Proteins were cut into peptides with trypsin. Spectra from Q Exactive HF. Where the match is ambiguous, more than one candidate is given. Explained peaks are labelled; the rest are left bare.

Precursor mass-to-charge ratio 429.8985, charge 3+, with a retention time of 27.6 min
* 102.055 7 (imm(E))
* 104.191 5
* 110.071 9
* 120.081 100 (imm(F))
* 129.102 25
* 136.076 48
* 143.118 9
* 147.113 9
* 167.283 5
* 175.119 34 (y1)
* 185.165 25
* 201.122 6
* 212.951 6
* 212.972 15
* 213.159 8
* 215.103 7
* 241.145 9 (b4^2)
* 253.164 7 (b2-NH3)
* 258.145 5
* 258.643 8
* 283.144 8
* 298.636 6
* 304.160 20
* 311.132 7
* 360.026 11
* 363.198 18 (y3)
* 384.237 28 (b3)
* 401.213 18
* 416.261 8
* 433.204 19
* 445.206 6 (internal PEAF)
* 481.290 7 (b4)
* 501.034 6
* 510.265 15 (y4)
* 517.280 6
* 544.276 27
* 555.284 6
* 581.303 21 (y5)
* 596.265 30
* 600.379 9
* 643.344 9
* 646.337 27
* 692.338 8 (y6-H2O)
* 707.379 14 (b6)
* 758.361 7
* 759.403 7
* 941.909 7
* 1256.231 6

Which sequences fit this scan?
1) LRNPPEAFTSR (confidence 99%)

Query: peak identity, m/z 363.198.
m/z 363.198: y3, the last 3 residues (TSR), charge 1+.

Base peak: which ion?
The ion imm(F) accounts for m/z 120.081: the immonium ion of phenylalanine.

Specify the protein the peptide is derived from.
Peroxisomal biosis factor 11 gamma (PEX11G, F1MTQ5), residues 155 to 165.